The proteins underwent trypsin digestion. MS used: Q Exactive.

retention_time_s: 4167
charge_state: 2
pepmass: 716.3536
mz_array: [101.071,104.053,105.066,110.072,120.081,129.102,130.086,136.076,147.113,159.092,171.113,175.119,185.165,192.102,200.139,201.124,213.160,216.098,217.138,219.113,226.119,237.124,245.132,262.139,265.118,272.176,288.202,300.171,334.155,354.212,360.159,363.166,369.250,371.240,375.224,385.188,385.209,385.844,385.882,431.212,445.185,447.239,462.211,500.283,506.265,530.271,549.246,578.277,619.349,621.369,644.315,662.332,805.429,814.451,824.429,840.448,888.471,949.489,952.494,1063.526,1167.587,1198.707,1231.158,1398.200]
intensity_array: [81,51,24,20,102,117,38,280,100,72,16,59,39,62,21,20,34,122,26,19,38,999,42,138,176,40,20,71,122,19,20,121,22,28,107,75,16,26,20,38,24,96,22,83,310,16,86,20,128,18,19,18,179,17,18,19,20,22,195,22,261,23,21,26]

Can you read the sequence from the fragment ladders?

The precursor, m/z 716.3536 with charge state 2+, has neutral mass 1430.693 Da.

Series: y; read from: C-terminus; start: water plus a proton (19.018):
y1 147.113: +128.095 = K
y2 262.139: +115.026 = D
y3 375.224: +113.085 = L/I
y4 506.265: +131.041 = M
y5 619.349: +113.084 = L/I
y6 805.429: +186.080 = W
y7 952.494: +147.065 = F
y9 1167.587: +215.093 = a gap that could be N + T, or Q + S
What remains between the final y ion and the whole peptide (MH+)? 264.11 = a gap that could be T + Y

Sequence with mass gaps: [gap 264.11][gap 215.093]FWLMLDK. L is written for L/I.

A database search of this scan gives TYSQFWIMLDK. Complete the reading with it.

264.11 = TY (calculated 264.111)
215.093 = SQ (calculated 215.091)
Whole peptide: calculated 1430.690 Da, measured 1430.693.

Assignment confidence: high, 99%
Assignments:
y1: 147.11
y2: 262.14
y3: 375.22
y4: 506.27
y5: 619.35
y6: 805.43
y7: 952.49
y9: 1167.59
b2: 265.12
y1-H2O: 129.10
y1-NH3: 130.09
y8-NH3: 1063.53
a2: 237.12
internal-SQ: 216.10
internal-IM-CO: 217.14
internal-IM: 245.13
internal-WI-CO: 272.18
internal-WI: 300.17
internal-FW: 334.16
internal-MLD: 360.16
internal-SQF: 363.17
internal-WIM: 431.21
internal-FWI: 447.24
internal-QFW: 462.21
internal-SQFW: 549.25
internal-FWIM: 578.28
imm(Q): 101.07
imm(M): 104.05
imm(F): 120.08
imm(Y): 136.08
imm(W): 159.09